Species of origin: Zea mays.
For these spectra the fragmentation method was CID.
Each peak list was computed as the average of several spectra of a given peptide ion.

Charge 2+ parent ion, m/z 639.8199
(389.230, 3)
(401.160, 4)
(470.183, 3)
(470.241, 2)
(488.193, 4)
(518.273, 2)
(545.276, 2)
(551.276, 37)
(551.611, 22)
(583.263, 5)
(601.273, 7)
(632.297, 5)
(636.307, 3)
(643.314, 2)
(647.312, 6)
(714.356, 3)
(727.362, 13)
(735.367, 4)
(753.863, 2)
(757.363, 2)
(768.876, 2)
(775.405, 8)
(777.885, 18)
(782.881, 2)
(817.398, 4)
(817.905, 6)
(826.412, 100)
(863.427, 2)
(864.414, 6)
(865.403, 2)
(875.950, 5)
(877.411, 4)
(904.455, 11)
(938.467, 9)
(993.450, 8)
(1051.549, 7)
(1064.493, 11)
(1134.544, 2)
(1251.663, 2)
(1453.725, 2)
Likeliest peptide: TLAEEVNQ(deam)AFR, probability 60%; else TLAEEVN(deam)QAFR, probability 30%
Too few site-determining ions to place the modification firmly.
Fragment assignments, taking the likeliest candidate: 636.31 y5, 735.37 y6, 864.41 y7, 993.45 y8, 1064.49 y9, 643.31 b6, 757.36 b7